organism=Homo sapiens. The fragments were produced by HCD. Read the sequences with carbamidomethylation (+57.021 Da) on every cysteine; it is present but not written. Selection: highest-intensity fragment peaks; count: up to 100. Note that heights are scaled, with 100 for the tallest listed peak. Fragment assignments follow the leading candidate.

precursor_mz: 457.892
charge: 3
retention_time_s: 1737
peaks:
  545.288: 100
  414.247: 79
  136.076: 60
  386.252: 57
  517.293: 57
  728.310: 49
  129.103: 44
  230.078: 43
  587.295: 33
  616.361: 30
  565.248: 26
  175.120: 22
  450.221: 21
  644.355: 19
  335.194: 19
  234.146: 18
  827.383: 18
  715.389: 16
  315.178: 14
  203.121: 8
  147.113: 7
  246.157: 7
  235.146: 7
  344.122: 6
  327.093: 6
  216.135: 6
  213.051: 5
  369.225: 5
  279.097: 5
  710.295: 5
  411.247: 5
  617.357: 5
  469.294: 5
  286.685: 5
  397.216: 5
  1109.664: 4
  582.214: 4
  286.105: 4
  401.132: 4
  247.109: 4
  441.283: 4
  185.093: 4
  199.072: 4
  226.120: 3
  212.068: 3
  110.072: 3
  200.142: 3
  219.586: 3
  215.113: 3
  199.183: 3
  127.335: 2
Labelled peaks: b5 at 545.29, b4 at 414.25, imm(Y) at 136.08, a4 at 386.25, a5 at 517.29, y6 at 728.31, y1-H2O at 129.10, a6 at 616.36, y5 at 565.25, y4 at 450.22, b6 at 644.36, y3 at 335.19, y2 at 234.15, y7 at 827.38, b3 at 315.18, y1 at 147.11, y2-H2O at 216.14, internal YD at 279.10, y6-H2O at 710.30, b4-NH3 at 397.22
Putative IDs:
1. RASVMVYDDTSK	0.99
Monoisotopic mass: 1370.6500 Da
Share of listed intensity explained: 73%
Measured neutral mass: 1370.654 Da